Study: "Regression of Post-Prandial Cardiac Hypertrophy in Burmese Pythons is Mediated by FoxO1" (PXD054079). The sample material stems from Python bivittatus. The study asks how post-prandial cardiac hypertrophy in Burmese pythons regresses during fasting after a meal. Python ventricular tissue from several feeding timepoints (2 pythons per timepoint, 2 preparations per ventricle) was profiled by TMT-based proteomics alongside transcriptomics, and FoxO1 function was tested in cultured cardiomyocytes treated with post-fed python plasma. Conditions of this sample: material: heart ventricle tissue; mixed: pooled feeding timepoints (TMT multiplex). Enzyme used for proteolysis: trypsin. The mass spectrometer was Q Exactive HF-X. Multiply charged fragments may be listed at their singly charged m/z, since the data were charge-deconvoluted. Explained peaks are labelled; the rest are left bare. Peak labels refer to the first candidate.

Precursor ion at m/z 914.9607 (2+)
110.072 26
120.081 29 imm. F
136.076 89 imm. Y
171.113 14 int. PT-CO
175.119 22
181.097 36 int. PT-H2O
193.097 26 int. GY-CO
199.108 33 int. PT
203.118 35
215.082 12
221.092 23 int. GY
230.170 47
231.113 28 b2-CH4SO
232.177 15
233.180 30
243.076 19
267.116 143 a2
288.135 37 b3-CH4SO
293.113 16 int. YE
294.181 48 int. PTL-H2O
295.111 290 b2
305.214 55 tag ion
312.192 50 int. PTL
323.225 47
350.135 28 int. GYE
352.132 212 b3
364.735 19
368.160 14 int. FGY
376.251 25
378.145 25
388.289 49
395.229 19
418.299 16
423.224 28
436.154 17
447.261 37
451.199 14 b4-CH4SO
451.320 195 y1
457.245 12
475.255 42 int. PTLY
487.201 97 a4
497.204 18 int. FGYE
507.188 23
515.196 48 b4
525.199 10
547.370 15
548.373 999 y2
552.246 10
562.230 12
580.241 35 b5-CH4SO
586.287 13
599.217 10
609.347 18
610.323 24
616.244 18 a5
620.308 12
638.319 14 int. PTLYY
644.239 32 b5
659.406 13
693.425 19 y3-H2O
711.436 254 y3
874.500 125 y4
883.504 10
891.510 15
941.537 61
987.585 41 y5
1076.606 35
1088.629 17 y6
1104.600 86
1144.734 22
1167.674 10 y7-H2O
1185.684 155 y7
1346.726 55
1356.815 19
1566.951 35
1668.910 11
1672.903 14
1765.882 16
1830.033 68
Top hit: M[+15.9949]FGYEPTLYYPK[+304.2071]
Conf.: 99%
PTMs: oxidation on M1 and a TMTpro tag on K12 | Calculated mass: 1827.9078 Da | Precursor mass error: -0.5 ppm | Bond coverage: 10 of 11 | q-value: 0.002 | Protein: NAD(P)H-hydrate epimerase (NAXE, A0A9F2RA90) | Residues: 177-188 | Taxon: Python bivittatus | Residues the ladder does not order: M1-F2